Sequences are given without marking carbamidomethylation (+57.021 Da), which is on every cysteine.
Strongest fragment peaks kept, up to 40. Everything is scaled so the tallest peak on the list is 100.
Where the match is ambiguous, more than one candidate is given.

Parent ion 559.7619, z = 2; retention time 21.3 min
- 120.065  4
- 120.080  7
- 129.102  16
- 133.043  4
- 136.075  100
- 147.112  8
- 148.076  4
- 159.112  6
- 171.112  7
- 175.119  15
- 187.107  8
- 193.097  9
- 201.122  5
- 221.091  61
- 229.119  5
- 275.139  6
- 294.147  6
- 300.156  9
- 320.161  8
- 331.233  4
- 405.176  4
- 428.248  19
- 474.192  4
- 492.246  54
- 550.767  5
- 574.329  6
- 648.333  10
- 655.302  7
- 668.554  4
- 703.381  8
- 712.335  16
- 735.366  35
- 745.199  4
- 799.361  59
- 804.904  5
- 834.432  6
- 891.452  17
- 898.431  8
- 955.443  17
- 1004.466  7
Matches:
* YGVSGYPTM(ox)K 0.99
Elemental formula: C50H75N11O16S
Theoretical neutral mass: 1117.5114 Da
Precursor error: -1.9 ppm
Share of listed intensity explained: 81%
Backbone bonds with an ion: 8 of 9
Precursor neutral mass: 1117.509 Da
Peak identities: 147.112 = y1, 294.147 = y2, 492.246 = y4, 655.302 = y5, 712.335 = y6, 799.361 = y7, 898.431 = y8, 955.443 = y9, 221.091 = b2, 320.161 = b3, 129.102 = y1-H2O, 428.248 = y4-CH4SO, 648.333 = y6-CH4SO, 735.366 = y7-CH4SO, 834.432 = y8-CH4SO, 891.452 = y9-CH4SO, 193.097 = a2, 159.112 = int VS-CO, 187.107 = int VS, 405.176 = int SGYP, 136.075 = imm(Y)

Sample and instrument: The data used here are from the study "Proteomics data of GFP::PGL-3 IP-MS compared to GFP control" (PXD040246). The sample was taken from Caenorhabditis elegans. Recorded for this sample: material: embryos; treatment: heat stress (26 °C); extract: GFP-Trap immunoprecipitation. Proteins were proteolysed with trypsin. For these measurements the instrument was Orbitrap Exploris 480 and fragmentation was done by HCD.